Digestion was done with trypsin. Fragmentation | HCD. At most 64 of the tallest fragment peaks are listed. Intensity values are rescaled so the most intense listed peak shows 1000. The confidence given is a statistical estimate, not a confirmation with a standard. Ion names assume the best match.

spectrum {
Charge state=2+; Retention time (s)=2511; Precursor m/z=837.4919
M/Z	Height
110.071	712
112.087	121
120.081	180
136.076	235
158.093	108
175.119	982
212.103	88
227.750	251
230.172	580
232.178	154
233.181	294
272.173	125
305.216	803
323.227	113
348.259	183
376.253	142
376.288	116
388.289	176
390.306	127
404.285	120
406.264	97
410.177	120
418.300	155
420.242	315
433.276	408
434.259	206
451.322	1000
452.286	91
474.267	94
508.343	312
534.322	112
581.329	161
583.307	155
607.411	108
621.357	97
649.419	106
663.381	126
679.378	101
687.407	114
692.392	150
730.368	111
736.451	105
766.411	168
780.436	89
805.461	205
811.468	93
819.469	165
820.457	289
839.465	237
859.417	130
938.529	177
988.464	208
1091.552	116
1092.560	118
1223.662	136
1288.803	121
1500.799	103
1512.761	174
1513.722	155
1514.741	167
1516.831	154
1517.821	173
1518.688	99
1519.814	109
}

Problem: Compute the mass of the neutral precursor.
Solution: Take the m/z, subtract 1.00728, multiply what remains by 2, and you get 1672.969 Da.

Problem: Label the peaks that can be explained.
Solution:
- y1, 451.322
- y3, 607.411
- y4, 736.451
- b1, 433.276
- b2, 534.322
- b3, 621.357
- b4, 692.392
- b5, 839.465
- b6, 938.529
- b9, 1223.662
- a5, 811.468
- immonium F, 120.081
- intact tag, 305.216

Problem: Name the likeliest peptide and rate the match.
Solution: (+304.21)-QTSAFVEGVK(+304.21)
Conf.: 0.99

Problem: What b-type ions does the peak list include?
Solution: b1, b2, b3, b4, b5, b6 and b9.

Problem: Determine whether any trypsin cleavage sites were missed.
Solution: No missed sites.

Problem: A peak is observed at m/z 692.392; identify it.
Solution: mz=692.392; ion=b4; description=the first 4 residues (QTSA), charge 1+

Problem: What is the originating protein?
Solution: tRNA pseudouridine(38/39) synthase (PUS3, Q9BZE2), residues 398 to 407.